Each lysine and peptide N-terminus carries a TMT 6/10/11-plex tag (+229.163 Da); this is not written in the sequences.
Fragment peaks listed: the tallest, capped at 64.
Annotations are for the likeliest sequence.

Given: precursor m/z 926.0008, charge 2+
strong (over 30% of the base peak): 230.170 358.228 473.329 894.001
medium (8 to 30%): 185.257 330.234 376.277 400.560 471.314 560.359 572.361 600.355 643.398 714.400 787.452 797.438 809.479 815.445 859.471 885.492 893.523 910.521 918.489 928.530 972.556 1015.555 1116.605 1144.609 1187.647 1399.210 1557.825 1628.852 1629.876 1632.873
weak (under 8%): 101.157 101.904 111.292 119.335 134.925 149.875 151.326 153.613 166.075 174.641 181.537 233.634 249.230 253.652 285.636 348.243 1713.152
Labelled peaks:
m/z 376.28: y1 +K
m/z 473.33: y2 +P
m/z 560.36: y3 +S
m/z 358.23: b1 +Q
m/z 471.31: b2 +L
m/z 600.36: b3 +E
m/z 714.40: b4 +N
m/z 815.45: b5 +T
m/z 928.53: b6 +I
m/z 1015.56: b7 +S
m/z 1144.61: b8 +E
m/z 643.40: y4-64
m/z 859.47: y6-64
m/z 972.56: y7-64
m/z 1187.65: y9-64
m/z 797.44: b5-18
m/z 910.52: b6-18
m/z 330.23: a1
m/z 572.36: a3
m/z 787.45: a5
m/z 1116.61: a8
m/z 894.00: precursor-64(2+)
m/z 230.17: tag ion
Putative peptide: QLENTISEM[+15.9949]SPK - 99%
Calculated mass: 1849.9861 Da
Precursor error: +0.5 ppm
Intensity explained: 72%
Cleavages seen: 11 of 11
Protein: KIAA1217 (KIAA1217, A0A8P0S9T5)
Protein positions: 1738-1749
Protein's organism: Canis lupus
Measured neutral mass: 1849.987 Da
Order not shown by the fragments: none

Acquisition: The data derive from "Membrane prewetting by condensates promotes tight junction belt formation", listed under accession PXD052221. Sample origin: Canis lupus familiaris. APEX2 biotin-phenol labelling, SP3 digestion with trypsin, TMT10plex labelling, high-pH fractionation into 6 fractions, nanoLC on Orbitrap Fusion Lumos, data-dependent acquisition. Sample details: strain: MDCK-II. The protein sample was treated with trypsin for digestion. MS used: Orbitrap Fusion Lumos.